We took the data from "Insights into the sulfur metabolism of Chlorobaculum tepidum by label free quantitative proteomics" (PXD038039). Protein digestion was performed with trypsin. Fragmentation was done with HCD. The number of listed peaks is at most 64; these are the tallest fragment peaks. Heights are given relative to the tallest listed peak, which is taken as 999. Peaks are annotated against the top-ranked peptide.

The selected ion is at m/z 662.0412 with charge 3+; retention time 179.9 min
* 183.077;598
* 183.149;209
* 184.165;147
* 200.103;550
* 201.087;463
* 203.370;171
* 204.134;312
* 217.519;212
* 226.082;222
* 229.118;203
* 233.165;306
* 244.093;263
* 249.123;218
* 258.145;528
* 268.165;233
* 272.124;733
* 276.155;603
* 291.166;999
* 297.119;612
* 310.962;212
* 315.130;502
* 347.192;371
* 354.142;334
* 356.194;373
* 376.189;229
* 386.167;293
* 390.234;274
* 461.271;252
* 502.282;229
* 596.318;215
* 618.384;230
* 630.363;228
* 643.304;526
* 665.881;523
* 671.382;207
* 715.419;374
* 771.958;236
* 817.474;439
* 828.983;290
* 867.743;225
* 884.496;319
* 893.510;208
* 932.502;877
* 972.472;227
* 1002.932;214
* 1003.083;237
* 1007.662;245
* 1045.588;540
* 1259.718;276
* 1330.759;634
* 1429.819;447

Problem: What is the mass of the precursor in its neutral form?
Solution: The calculation (m/z − 1.00728) × 3 returns 1983.102 Da.

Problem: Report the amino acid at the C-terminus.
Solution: K = lysine.

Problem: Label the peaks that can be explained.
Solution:
183.08 b2-NH3+
200.10 b2+
315.13 internal-DQA
356.19 internal-QNL
618.38 y5+
630.36 y11++
665.88 y12++
715.42 y13++
771.96 y14++
817.47 y7+
828.98 y15++
884.50 y16-NH3++
932.50 y8+
1045.59 y9+
1259.72 y11+
1330.76 y12+
1429.82 y13+

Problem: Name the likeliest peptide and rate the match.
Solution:
1. AQQNLVATLLDQAEKTLK | 0.99

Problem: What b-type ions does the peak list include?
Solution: b2.

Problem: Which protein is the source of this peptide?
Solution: Protein translocase subunit SecA (secA, Q8KD18), residues 307 to 324.